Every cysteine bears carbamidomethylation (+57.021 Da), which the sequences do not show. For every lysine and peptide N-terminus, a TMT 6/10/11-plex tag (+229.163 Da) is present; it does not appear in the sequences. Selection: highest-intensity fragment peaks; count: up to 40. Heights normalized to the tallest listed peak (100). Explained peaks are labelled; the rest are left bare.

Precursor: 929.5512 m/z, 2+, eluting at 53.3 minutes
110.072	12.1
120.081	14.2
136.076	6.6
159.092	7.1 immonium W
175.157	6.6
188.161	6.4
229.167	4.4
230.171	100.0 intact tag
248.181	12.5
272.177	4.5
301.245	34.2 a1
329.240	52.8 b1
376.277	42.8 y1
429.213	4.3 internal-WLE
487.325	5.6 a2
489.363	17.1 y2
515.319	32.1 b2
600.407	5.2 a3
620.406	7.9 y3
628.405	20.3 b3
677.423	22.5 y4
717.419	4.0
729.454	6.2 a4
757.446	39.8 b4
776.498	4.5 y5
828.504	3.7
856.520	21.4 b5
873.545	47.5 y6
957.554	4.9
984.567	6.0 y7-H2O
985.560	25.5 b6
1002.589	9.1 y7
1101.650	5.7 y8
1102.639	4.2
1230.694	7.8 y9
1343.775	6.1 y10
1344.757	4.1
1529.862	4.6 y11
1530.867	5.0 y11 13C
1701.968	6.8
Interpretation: VWLEVEPVGMLK
Confidence: near certain, 99%
Modified residues: only the fixed ones; Intensity explained: 85%; Cleavages seen: 11 of 11; Source protein: Cell surface glycoprotein MUC18 (MCAM, P43121); Protein positions: 252-263; Taxon: Homo sapiens; Residues the ladder does not order: none

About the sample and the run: organism=Homo sapiens. Sample details: run type: fraction series; material: synovial tissue; mixed groups: rheumatoid arthritis pools and osteoarthritis pools; extract: high pH reversed-phase peptide fraction. Proteins were digested with trypsin. Mass spectrometer: Q Exactive. Fragmentation method: HCD.